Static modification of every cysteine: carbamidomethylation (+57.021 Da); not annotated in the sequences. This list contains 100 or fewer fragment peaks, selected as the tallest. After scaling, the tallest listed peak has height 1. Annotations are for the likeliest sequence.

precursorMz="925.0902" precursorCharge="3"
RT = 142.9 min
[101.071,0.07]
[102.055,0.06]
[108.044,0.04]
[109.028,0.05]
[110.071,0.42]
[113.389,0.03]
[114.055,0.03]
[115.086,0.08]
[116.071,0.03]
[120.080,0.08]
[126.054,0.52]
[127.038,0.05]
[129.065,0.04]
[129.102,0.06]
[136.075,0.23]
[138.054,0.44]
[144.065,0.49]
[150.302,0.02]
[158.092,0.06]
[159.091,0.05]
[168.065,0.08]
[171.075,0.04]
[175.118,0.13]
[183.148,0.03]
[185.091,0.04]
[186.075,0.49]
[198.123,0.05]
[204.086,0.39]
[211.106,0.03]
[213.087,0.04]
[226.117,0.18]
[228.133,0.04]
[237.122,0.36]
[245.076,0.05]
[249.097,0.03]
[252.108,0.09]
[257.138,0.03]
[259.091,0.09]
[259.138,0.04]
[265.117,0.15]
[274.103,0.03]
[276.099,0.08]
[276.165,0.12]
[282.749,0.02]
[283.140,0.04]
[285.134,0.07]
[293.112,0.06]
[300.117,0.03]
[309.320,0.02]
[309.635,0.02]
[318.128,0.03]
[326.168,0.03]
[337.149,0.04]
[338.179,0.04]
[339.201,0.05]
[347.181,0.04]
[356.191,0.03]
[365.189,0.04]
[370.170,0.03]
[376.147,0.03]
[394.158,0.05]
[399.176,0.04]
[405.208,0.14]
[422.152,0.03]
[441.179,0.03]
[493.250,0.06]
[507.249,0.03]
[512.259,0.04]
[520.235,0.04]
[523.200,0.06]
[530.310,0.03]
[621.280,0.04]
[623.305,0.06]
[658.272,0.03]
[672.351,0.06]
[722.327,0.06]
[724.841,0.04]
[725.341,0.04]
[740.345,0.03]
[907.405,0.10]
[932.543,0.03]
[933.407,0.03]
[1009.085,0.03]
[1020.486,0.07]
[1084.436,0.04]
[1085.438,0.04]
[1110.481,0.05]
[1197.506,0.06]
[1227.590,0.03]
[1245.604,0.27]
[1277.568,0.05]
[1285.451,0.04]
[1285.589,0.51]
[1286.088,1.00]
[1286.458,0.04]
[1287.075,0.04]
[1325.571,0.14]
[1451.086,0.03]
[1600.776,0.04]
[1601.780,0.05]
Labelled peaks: {"y1 +R": 175.118, "y2 +T": 276.165, "y3 +E": 405.208, "y4 +D": 520.235, "y5 +T": 621.280, "y6 +T": 722.327, "y8 +GQ": 907.405, "y9 +L": 1020.486, "y11 +PQ": 1245.604, "y11++": 623.305, "y14 +NLQ": 1600.776, "b2 +TY": 265.117, "b3 +E": 394.158, "b4 +E": 523.200, "b8": 1084.436, "b9 +L": 1197.506, "b10 +Q": 1325.571, "y1-NH3": 158.092, "y2-NH3": 259.138, "y4-NH3++": 252.108, "y11-H2O": 1227.590, "b3-H2O": 376.147, "a2": 237.122, "oxonium HexNAc fragment": 138.054, "oxonium HexNAc fragment": 144.065, "oxonium HexNAc-2H2O": 168.065, "oxonium HexNAc-H2O": 186.075, "oxonium HexNAc": 204.086, "Y0++": 1285.589, "int QP-CO": 198.123, "int QP": 226.117, "int NL": 228.133, "int DE": 245.076, "int FH-CO": 257.138, "int EE": 259.091, "int FH": 285.134, "int YE": 293.112, "int TTD-H2O": 300.117, "int TTD": 318.128, "int LQP": 339.201, "int NLQ": 356.191, "int HNL": 365.189, "int FHN": 399.176, "int YEE": 422.152, "int HNLQ": 493.250, "int FHNL": 512.259, "immonium Q": 101.071, "immonium E": 102.055, "immonium H": 110.071, "immonium F": 120.080, "immonium Y": 136.075, "b8 iso1": 1085.438, "Y0++ iso1": 1286.088, "y14 iso1": 1601.780}
ID: TYEEYFHNLQPQLGQTTDETR + O-linked sugar of composition HexNAc1 (+203.079 Da) (site open)
Confidence in the match: probable
Also possible: none
Measured neutral mass: 2772.249 Da

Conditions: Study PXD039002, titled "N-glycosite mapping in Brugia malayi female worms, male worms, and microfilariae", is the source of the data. This sample is of Brugia malayi origin. Recorded for this sample: material: whole worms; time: adult male; treatment: PNGase F deglycosylation in 18O water; extract: total tryptic peptides (no enrichment). The digesting enzyme was trypsin. MS instrument: Q Exactive.